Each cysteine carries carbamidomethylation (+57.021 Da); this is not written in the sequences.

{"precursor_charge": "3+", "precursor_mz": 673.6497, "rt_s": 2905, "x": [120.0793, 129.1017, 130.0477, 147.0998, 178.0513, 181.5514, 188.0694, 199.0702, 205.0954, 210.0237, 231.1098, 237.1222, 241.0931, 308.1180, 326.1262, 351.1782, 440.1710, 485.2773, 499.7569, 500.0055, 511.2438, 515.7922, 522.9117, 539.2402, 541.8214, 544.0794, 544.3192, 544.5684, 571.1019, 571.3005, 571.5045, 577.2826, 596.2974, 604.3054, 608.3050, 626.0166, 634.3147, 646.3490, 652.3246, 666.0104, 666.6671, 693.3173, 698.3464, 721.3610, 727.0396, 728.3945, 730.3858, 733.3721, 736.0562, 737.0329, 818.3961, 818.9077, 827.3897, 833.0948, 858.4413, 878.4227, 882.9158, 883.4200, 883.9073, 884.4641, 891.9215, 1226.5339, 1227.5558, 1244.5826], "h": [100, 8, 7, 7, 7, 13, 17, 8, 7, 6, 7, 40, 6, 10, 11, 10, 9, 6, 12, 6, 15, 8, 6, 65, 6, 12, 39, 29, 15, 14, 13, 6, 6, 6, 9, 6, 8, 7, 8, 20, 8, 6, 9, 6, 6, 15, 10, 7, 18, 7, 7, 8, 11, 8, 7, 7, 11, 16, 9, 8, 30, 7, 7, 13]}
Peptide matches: {"GMHGGVPGGKQFIENGSEFA": "99%"}
PTMs: none
Chemical formula: C88H131N25O28S
Mass error: -2.1 ppm
Bonds covered: 10 of 19
Ion assignments:
ion	m/z
y(2)	237.12
y(16)²⁺	818.91
b(3)	326.13
b(5)	440.17
b(6)	539.24
b(8)	693.32
b(10)	878.42
b(12)²⁺	577.28
b(14)²⁺	698.35
b(17)²⁺	827.39
b(18)²⁺	891.92
b(3)-H2O	308.12
b(17)-H2O²⁺	818.40
b(18)-H2O²⁺	882.92
a(6)	511.24
int(HGGV)	351.18
immonium F	120.08
b(18)-H2O²⁺ iso1	883.42

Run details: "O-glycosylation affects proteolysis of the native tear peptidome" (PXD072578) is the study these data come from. Species sampled: Homo sapiens. Conditions of this sample: material: tear fluid; extract: endogenous peptides (10 kDa filtrate). Digestion: none; peptides measured without protease treatment. Recorded with HCD fragmentation (instrument: Orbitrap Eclipse).